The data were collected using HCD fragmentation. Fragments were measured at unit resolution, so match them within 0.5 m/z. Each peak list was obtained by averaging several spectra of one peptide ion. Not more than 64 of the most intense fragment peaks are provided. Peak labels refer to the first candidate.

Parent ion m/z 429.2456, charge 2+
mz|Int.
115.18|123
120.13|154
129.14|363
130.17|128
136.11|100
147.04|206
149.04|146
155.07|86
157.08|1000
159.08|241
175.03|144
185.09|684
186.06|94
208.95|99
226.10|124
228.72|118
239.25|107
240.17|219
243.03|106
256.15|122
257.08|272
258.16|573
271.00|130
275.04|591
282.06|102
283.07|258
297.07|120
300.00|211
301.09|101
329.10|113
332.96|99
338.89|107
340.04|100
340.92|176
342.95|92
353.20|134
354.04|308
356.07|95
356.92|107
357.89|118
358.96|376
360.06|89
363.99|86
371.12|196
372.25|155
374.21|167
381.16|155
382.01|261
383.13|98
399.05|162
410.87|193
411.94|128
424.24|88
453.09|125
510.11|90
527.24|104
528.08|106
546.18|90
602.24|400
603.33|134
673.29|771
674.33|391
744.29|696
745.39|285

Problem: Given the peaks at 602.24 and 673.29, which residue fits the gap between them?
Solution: A difference of 71.05 is observed; it matches alanine (A), residue mass 71.04.

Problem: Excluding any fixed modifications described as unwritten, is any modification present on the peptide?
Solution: No, nothing to report.

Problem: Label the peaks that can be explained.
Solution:
- 147.04: y1 +K
- 275.04: y2 +Q
- 374.21: y3 +V
- 602.24: y6 +GNG
- 673.29: y7 +A
- 744.29: y8 +A
- 185.09: b2 +IA
- 256.15: b3 +A
- 257.08: y2-H2O
- 157.08: a2
- 603.33: y6+i
- 674.33: y7+i
- 745.39: y8+i

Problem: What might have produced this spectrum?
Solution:
1. IAAGNGVQK (confidence 99%)

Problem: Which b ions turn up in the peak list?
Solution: b2 and b3.

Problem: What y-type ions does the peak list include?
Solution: y1, y2, y3, y6, y7 and y8.

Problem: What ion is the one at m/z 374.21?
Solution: Peak m/z 374.21 -> y3: the last 3 residues (VQK), charge 1+.